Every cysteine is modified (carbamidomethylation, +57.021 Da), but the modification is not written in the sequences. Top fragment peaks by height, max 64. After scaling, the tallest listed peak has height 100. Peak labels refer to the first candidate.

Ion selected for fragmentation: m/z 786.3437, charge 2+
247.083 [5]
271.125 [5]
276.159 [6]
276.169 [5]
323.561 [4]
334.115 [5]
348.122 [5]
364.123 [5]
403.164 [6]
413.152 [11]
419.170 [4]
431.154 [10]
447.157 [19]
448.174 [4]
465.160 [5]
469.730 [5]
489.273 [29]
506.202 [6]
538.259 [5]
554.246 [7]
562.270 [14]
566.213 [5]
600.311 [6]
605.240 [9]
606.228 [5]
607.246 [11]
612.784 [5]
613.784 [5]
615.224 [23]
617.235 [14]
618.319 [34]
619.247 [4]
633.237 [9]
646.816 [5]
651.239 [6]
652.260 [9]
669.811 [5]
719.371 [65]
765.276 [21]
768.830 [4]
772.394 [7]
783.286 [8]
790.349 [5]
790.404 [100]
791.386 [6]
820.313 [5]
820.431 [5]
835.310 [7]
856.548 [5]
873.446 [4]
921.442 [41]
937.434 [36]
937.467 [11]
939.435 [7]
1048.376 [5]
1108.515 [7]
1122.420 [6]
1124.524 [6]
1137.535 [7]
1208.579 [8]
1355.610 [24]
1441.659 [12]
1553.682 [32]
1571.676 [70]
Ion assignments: 276.169 -> y2+; 364.123 -> b3+; 447.157 -> b4-H2O+; 465.160 -> b4+; 489.273 -> y5+; 566.213 -> int. M[Oxidation]TWM; 600.311 -> y6-H2O+; 618.319 -> y6+; 633.237 -> b5-H2O+; 651.239 -> b5+; 719.371 -> y7+; 772.394 -> y8-H2O+; 790.404 -> y8+; 835.310 -> b7-H2O+; 921.442 -> y9+; 1122.420 -> b10-H2O+; 1208.579 -> y11+; 1355.610 -> y12+; 1571.676 -> precursor+
Best match: ESM[Oxidation]TWMATEGGVTR, medium / ESMTWM[Oxidation]ATEGGVTR, very low
Taxon: Caulobacter vibrioides

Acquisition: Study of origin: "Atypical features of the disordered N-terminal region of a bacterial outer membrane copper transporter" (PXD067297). The sample under study is from Caulobacter vibrioides NA1000. Sample details: strain: NA1000; medium: PYE. Enzymatic digestion was performed using trypsin. Analysis was carried out on timsTOF Pro.